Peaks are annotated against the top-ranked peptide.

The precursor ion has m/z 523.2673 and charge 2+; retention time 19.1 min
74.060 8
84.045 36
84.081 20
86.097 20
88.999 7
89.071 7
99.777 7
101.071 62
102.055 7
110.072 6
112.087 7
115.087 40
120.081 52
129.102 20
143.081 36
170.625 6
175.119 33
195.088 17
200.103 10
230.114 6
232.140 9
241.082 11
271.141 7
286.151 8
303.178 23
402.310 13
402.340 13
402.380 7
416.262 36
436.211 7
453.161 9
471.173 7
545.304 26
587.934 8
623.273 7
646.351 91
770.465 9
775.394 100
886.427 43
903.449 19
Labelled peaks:
175.119: y1
303.178: y2
416.262: y3
545.304: y4
646.351: y5
775.394: y6
903.449: y7
143.081: b2
271.141: b3
286.151: y2-NH3
886.427: y7-NH3
115.087: a2
200.103: internal-AQ
74.060: imm. T
84.045: imm. E-H2O
86.097: imm. L/I
101.071: imm. Q
102.055: imm. E
112.087: imm. R-NH3
Leading candidate: AAQETEIQR
Match probability: 0.99
Competing matches: none in contention
Explained intensity: 71%
Bonds covered: 7 of 8
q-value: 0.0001
From protein: Leucine-rich repeat flightless-interacting protein 2 (A0A5K4F4D7)
Neutral mass: 1044.520 Da

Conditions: The origin of the sample is Schistosoma mansoni. Sample details: material: esophageal fragment; time: adult, 45 days after mouse infection. Proteins were digested with trypsin.